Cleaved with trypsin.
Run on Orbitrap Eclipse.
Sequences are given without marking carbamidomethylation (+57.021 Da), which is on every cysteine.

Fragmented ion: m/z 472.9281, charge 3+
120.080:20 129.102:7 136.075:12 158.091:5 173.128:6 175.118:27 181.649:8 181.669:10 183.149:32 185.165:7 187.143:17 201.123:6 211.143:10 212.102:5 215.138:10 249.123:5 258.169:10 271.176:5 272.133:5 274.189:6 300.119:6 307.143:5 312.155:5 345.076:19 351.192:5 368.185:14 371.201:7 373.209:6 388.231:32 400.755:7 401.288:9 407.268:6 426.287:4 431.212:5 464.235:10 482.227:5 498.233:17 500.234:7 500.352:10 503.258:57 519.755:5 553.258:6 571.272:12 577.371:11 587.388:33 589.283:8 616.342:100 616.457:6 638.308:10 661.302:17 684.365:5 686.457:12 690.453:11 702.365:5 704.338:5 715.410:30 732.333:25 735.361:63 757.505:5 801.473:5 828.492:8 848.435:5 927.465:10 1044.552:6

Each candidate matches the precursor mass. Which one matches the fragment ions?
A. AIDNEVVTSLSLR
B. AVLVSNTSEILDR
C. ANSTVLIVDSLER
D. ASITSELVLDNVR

D, i.e. ASITSELVLDNVR.

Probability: 0.99
Annotated peaks:
158.09: y1-NH3
175.12: y1
274.19: y2
371.20: y3-NH3
373.21: b4
388.23: y3
431.21: int. ITSE
503.26: y4
571.27: b6-H2O
589.28: b6
616.34: y5
684.37: b7-H2O
702.37: b7
715.41: y6
828.49: y7